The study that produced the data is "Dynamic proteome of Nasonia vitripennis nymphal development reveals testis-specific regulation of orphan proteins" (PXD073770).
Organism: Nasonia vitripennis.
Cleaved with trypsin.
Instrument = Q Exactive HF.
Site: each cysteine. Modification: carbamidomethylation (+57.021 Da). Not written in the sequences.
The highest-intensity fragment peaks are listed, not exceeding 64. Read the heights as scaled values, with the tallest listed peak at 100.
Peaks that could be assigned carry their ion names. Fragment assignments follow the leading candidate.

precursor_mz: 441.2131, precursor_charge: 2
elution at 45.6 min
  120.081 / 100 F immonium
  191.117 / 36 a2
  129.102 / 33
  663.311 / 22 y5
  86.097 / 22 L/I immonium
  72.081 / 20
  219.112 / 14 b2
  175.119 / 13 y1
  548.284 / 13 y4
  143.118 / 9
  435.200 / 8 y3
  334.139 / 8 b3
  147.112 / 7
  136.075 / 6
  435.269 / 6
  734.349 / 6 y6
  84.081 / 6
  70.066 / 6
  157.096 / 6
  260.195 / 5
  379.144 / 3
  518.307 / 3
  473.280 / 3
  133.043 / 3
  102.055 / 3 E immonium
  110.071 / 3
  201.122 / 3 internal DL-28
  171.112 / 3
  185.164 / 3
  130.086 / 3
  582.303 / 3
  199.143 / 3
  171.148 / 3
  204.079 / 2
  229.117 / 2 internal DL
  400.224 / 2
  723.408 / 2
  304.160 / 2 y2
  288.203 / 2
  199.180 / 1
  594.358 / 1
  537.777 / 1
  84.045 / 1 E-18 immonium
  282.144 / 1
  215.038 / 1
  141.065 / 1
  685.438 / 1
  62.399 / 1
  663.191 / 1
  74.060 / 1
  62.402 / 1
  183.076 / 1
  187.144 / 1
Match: FADLMER - 99%
Modifications: none; Elemental formula: C38H60N10O12S; Calculated monoisotopic mass: 880.4113 Da; Bonds covered: 6 of 6; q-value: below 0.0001; Organism: Nasonia vitripennis; Precursor neutral mass: 880.412 Da; Residues whose order the peaks leave open: none